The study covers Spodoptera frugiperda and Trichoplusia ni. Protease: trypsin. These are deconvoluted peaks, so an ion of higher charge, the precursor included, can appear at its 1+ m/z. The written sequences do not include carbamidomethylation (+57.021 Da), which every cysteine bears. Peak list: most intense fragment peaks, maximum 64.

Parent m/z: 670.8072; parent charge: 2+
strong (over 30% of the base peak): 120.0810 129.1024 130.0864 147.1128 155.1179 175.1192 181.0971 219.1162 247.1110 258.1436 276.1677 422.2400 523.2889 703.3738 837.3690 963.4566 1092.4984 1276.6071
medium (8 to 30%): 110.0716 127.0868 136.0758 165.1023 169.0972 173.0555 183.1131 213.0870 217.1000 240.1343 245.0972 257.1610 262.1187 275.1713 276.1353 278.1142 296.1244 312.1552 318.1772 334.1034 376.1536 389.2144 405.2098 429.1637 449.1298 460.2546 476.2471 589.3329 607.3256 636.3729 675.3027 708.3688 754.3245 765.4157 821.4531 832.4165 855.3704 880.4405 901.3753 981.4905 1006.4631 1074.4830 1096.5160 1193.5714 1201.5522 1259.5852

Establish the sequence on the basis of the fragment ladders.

Precursor at m/z 670.8072 and 2+, hence neutral mass 1339.600 Da.

Reading the y ions from the C-terminus, with water plus a proton (19.018) as the start:
y1 147.1128: +128.0950 = K
y2 275.1713: +128.0585 = Q
y3 422.2400: +147.0687 = F
y4 523.2889: +101.0489 = T
y5 636.3729: +113.0840 = L/I
y6 765.4157: +129.0428 = E
y7 880.4405: +115.0248 = D
y8 981.4905: +101.0500 = T
y9 1096.5160: +115.0255 = D
y10 1193.5714: +97.0554 = P
Interval from the last y ion to the full peptide (MH+): 147.04 = M(+15.99)

The matched sequence, M(+15.99)PDTDELTFQK, has a theoretical mass of 1339.597 Da. Note that the steps do not separate L from I.

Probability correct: 99%
Ion assignments: 147.1128: y1; 275.1713: y2; 422.2400: y3; 523.2889: y4; 636.3729: y5; 765.4157: y6; 880.4405: y7; 981.4905: y8; 1096.5160: y9; 1193.5714: y10; 245.0972: b2; 129.1024: y1-H2O; 130.0864: y1-NH3; 257.1610: y2-H2O; 258.1436: y2-NH3; 405.2098: y3-NH3; 181.0971: b2-CH4SO; 296.1244: b3-CH4SO; 754.3245: b7-CH4SO; 855.3704: b8-CH4SO; 217.1000: a2; 429.1637: int PDTD; 120.0810: immonium F